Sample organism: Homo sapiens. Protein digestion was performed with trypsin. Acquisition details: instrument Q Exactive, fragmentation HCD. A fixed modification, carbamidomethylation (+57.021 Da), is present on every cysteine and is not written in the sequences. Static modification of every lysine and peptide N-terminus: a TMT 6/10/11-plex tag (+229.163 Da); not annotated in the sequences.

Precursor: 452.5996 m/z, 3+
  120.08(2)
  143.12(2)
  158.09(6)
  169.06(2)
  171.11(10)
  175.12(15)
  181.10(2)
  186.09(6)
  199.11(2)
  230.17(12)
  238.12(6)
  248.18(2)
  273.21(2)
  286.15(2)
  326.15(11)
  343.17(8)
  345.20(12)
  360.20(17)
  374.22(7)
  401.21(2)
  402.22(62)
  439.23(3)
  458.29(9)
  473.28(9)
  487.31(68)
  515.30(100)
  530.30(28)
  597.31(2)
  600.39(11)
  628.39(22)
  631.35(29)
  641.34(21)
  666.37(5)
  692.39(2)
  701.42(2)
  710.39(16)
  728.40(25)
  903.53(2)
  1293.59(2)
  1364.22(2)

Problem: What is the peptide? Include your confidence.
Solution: DGLLPTGLGQR 99%

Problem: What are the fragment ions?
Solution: 143.12 GL-CO internal | 158.09 y1-NH3 | 171.11 GL internal | 175.12 y1 | 181.10 PT-H2O internal | 186.09 GQ internal | 199.11 PT internal | 230.17 cleaved tag | 286.15 y2-NH3 | 343.17 y3-NH3 | 345.20 b1 | 360.20 y3 | 374.22 a2 | 402.22 b2 | 473.28 y4 | 487.31 a3 | 515.30 b3 | 530.30 y5 | 600.39 a4 | 628.39 b4 | 631.35 y6 | 710.39 y7-H2O | 728.40 y7

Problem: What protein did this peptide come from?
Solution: Epiplakin (EPPK1, P58107), residues 1268 to 1278.

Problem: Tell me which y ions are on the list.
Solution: y1, y3, y4, y5, y6 and y7.